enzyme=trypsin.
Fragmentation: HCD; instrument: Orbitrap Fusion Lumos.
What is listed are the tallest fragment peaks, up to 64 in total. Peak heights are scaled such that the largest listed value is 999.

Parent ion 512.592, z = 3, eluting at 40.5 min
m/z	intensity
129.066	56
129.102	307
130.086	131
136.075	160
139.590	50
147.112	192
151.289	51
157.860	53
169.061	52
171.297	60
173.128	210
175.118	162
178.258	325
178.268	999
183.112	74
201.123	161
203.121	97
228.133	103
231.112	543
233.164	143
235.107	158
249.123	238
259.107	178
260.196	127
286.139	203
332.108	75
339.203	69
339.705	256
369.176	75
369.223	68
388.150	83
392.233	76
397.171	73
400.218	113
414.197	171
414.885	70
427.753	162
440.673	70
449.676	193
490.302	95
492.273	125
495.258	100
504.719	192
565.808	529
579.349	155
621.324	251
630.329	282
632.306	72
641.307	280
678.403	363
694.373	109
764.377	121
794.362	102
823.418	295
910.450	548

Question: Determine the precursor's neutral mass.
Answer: Taking the proton mass 1.00728 off the m/z and then multiplying by 3 gives 1534.754 Da.

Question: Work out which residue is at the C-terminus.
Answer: K, lysine.

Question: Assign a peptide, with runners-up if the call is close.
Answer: EFEFEAHRPFVK (0.99)

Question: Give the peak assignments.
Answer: 129.102 is y1-H2O+, 130.086 is y1-NH3+, 147.112 is y1+, 249.123 is a2+, 259.107 is b2-H2O+, 388.150 is b3-H2O+, 392.233 is y6++, 427.753 is y7++, 490.302 is y4+, 492.273 is y8++, 565.808 is y9++, 621.324 is y10-H2O++, 630.329 is y10++
Looks chimeric with: LSEDYGVLK (2+, m/z 512.27): 201.123 is b2+, 260.196 is y2+, 579.349 is y5+, 694.373 is y6+, 823.418 is y7+, 910.450 is y8+